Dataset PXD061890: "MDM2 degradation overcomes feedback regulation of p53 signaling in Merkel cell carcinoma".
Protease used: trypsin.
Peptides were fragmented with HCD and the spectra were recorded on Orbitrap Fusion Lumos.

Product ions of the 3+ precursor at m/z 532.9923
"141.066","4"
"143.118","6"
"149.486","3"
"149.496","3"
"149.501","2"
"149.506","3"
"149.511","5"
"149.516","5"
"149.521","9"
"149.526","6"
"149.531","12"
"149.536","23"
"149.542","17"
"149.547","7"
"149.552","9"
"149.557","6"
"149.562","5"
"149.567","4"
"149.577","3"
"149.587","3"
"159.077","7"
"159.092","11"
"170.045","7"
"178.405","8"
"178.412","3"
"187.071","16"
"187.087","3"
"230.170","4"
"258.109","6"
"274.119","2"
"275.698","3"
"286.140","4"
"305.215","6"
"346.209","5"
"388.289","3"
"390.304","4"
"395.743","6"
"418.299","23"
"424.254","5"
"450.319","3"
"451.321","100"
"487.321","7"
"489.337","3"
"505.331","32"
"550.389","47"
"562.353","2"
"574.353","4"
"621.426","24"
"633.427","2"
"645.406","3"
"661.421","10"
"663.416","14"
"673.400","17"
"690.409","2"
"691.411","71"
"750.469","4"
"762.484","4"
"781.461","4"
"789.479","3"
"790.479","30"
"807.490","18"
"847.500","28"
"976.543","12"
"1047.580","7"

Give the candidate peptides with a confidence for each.
[TMTpro]-ISWVGEAVK[TMTpro]
Posterior probability: 0.99

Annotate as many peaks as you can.
159.08 (internal GE-CO); 159.09 (immonium W); 187.07 (internal GE); 258.11 (internal GEA); 274.12 (internal SW); 275.70 (y2++); 286.14 (internal VGE); 305.22 (intact tag); 390.30 (a1); 418.30 (b1); 451.32 (y1); 487.32 (b2-H2O); 505.33 (b2); 550.39 (y2); 621.43 (y3); 663.42 (a3); 673.40 (b3-H2O); 691.41 (b3); 750.47 (y4); 762.48 (a4); 789.48 (y5-H2O); 790.48 (b4); 807.49 (y5); 847.50 (b5); 976.54 (b6); 1047.58 (b7)

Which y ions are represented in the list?
y1, y2, y3, y4 and y5.